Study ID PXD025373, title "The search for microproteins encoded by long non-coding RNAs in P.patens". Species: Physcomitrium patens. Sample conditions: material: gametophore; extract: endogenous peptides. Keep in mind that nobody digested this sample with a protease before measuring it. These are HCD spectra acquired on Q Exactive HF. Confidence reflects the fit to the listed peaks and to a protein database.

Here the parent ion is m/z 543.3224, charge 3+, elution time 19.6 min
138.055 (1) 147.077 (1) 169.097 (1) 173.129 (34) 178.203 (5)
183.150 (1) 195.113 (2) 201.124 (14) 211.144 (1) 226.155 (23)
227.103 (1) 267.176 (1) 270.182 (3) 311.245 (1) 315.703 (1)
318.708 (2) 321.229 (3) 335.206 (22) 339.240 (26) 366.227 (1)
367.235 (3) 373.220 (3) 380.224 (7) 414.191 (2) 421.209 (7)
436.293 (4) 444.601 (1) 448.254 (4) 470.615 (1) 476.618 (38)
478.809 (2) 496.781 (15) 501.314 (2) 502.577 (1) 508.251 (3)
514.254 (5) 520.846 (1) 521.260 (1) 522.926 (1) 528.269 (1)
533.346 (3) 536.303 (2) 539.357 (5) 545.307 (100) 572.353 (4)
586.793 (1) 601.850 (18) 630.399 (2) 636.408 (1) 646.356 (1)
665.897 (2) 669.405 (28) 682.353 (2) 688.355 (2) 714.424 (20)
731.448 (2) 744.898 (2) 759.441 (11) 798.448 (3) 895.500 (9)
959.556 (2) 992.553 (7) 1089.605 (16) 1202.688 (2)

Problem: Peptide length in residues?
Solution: 15 amino acid residues.

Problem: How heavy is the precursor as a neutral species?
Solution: Taking the proton mass 1.00728 off the m/z and then multiplying by 3 gives 1626.945 Da.

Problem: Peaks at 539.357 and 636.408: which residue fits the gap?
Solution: The residue matching the gap of 97.051 is proline (P), residue mass 97.053.

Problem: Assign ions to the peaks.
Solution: 373.220: y3 +PRT | 501.314: y4 +K | 572.353: y5 +A | 669.405: y6 +P | 335.206: y6²⁺ | 798.448: y7 +E | 895.500: y8 +P | 448.254: y8²⁺ | 992.553: y9 +P | 496.781: y9²⁺ | 1089.605: y10 +P | 545.307: y10²⁺ | 1202.688: y11 +I | 601.850: y11²⁺ | 665.897: y12²⁺ +K | 714.424: y13²⁺ +P | 476.618: y13³⁺ | 201.124: b2 +TV | 539.357: b5 +PKI | 270.182: b5²⁺ | 636.408: b6 +P | 318.708: b6²⁺ | 367.235: b7²⁺ +P | 959.556: b9 +PE | 536.303: y10-H2O²⁺ | 173.129: a2 | 169.097: internal PA | 183.150: internal IP-CO | 195.113: internal PP | 211.144: internal IP | 226.155: internal PK | 227.103: internal PE | 339.240: internal PKI | 421.209: internal PPPE | 436.293: internal PKIP | 533.346: internal PKIPP | 630.399: internal PKIPPP

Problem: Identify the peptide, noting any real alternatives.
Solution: TVPKIPPPEPAKPRT
ID confidence: 99%